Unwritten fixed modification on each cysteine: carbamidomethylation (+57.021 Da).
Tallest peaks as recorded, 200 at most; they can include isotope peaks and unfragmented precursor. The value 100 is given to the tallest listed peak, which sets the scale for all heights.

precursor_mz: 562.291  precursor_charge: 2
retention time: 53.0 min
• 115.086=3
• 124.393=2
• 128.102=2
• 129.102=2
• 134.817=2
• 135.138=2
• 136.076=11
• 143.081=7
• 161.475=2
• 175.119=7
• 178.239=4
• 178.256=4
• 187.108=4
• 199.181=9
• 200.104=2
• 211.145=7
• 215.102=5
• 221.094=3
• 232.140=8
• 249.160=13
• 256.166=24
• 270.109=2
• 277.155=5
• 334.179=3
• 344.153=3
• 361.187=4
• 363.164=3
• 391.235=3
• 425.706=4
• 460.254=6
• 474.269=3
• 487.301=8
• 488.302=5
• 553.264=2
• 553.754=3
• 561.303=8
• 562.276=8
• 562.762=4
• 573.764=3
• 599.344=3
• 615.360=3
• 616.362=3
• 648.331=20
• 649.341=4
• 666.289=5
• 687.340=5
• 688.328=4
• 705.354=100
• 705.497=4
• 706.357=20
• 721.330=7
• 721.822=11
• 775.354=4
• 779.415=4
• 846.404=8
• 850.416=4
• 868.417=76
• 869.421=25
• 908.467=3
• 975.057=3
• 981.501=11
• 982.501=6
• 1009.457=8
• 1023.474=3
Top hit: AALYGSTVEGR (near certain)
Chemical formula: C48H78N14O17
Intensity explained: 69%
Backbone bonds with an ion: 8 of 10
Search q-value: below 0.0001
Source protein: RRM domain-containing protein (sup-46, Q9XVS2)
Precursor neutral mass: 1122.567 Da
Residues the ladder does not order: S6-T7
Matched peaks: 115.086 a2, 136.076 Imm-Y, 143.081 b2, 175.119 y1, 221.094 int YG, 232.140 y2, 249.160 int LY-CO, 256.166 b3, 277.155 int LY, 334.179 int LYG, 344.153 y3-NH3, 361.187 y3, 425.706 y8-H2O(2+), 460.254 y4, 648.331 y6, 649.341 y6 13C, 687.340 y7-H2O, 688.328 y7-NH3, 705.354 y7, 706.357 y7 13C, 868.417 y8, 869.421 y8 13C, 981.501 y9, 982.501 y9 13C

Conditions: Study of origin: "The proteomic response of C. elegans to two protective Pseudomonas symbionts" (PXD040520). Derived from Caenorhabditis elegans. Proteolysis was carried out with trypsin. How were the spectra acquired? On Orbitrap Fusion Lumos, using HCD.